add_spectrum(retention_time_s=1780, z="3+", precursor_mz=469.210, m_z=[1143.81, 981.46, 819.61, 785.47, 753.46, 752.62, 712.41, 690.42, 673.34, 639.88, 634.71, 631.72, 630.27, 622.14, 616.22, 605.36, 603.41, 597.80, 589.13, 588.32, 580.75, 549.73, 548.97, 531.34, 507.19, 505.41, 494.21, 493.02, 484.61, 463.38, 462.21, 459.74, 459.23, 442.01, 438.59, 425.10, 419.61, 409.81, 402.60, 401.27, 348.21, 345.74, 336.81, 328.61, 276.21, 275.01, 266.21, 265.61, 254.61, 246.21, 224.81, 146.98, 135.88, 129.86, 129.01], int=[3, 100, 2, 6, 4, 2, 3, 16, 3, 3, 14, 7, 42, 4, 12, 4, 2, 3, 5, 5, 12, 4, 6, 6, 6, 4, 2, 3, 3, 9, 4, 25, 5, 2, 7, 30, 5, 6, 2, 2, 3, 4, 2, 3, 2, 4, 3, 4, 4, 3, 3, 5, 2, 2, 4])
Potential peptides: {"HGDDYQC[+57.0215]HFVK": 0.99}
Explained intensity: 61% | Bond coverage: 9 of 10 | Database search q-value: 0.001 | Protein match: Quinone interacting membrane bound oxidoreductase, subunit B (qmoB, A0A975BTP3) | Measured neutral mass: 1404.608 Da | Stretches of unproven order: G2-D3
What each peak is: 146.98 y1; 246.21 y2; 690.42 y5; 345.74 y5++; 409.81 y6++; 981.46 y7; 548.97 y8++; 634.71 y10++; 425.10 b4; 588.32 b5; 438.59 b7++; 507.19 b8++; 580.75 b9++; 630.27 b10++; 463.38 precursor-H2O+++

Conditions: Sample organism: Desulfonema magnum str. Montpellier. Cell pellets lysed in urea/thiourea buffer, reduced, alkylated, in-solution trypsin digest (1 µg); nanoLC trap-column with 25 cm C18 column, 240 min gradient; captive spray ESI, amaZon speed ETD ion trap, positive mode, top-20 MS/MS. Experimental condition: material: cells; medium: propionate; extract: whole-cell lysate, in-solution tryptic digest (shotgun). Enzyme used for proteolysis: trypsin. Measured on Bruker Daltonics amaZon series. Fragment tolerance: 0.5 m/z.